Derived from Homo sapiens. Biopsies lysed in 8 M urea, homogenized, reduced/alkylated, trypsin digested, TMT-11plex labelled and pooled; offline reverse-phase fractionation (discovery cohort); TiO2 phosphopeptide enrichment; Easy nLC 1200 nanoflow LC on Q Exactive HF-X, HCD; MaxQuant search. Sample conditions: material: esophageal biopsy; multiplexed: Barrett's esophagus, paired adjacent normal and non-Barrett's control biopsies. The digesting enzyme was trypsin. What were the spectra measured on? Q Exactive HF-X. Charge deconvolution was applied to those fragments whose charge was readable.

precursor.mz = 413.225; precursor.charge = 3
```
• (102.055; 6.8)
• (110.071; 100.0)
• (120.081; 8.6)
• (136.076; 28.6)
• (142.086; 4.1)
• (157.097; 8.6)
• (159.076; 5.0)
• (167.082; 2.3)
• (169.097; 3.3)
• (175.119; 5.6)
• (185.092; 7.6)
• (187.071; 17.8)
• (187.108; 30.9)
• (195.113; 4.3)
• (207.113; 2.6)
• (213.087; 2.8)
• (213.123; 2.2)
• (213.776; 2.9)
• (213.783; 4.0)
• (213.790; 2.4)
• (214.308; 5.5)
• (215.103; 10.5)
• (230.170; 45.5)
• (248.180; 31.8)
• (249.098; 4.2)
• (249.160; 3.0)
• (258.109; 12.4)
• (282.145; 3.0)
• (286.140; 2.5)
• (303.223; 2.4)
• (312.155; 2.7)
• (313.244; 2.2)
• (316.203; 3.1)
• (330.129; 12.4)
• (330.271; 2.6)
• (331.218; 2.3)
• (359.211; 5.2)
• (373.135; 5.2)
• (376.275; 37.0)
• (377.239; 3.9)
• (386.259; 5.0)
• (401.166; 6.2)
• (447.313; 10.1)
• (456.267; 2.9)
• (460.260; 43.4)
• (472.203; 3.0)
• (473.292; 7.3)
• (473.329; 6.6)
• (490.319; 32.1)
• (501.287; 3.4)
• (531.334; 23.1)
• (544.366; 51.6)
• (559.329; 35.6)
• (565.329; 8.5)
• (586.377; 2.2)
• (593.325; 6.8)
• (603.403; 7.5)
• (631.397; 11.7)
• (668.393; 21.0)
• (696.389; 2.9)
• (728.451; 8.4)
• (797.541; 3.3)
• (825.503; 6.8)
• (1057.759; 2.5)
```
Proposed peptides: {"DVDAAYLNK[TMT6plex]": "secure, 99%"}
PTMs: a TMT 6/10/11-plex tag on K9
Elemental formula: C52[13C]4H89N12[15N]O18
Monoisotopic mass: 1236.6553 Da
Bonds covered: 7 of 8
Observed mass: 1236.653 Da
Residues whose order the peaks leave open: D1-V2
Fragment matches:
```
• (102.055; 6.8) [?]
• (110.071; 100.0) [?]
• (120.081; 8.6) [?]
• (136.076; 28.6) [imm Y]
• (142.086; 4.1) [?]
• (157.097; 8.6) [?]
• (159.076; 5.0) [?]
• (167.082; 2.3) [?]
• (169.097; 3.3) [?]
• (175.119; 5.6) [?]
• (185.092; 7.6) [?]
• (187.071; 17.8) [?]
• (187.108; 30.9) [a_2]
• (195.113; 4.3) [?]
• (207.113; 2.6) [?]
• (213.087; 2.8) [?]
• (213.123; 2.2) [?]
• (213.776; 2.9) [?]
• (213.783; 4.0) [?]
• (213.790; 2.4) [?]
• (214.308; 5.5) [?]
• (215.103; 10.5) [b_2]
• (230.170; 45.5) [cleaved tag]
• (248.180; 31.8) [?]
• (249.098; 4.2) [?]
• (249.160; 3.0) [?]
• (258.109; 12.4) [internal-DAA]
• (282.145; 3.0) [?]
• (286.140; 2.5) [internal-VDA]
• (303.223; 2.4) [?]
• (312.155; 2.7) [?]
• (313.244; 2.2) [?]
• (316.203; 3.1) [?]
• (330.129; 12.4) [b_3]
• (330.271; 2.6) [?]
• (331.218; 2.3) [?]
• (359.211; 5.2) [?]
• (373.135; 5.2) [?]
• (376.275; 37.0) [y_1]
• (377.239; 3.9) [?]
• (386.259; 5.0) [?]
• (401.166; 6.2) [b_4]
• (447.313; 10.1) [?]
• (456.267; 2.9) [?]
• (460.260; 43.4) [?]
• (472.203; 3.0) [b_5]
• (473.292; 7.3) [y_2-17]
• (473.329; 6.6) [?]
• (490.319; 32.1) [y_2]
• (501.287; 3.4) [?]
• (531.334; 23.1) [?]
• (544.366; 51.6) [?]
• (559.329; 35.6) [?]
• (565.329; 8.5) [?]
• (586.377; 2.2) [y_3-17]
• (593.325; 6.8) [?]
• (603.403; 7.5) [y_3]
• (631.397; 11.7) [?]
• (668.393; 21.0) [?]
• (696.389; 2.9) [?]
• (728.451; 8.4) [?]
• (797.541; 3.3) [?]
• (825.503; 6.8) [?]
• (1057.759; 2.5) [?]
```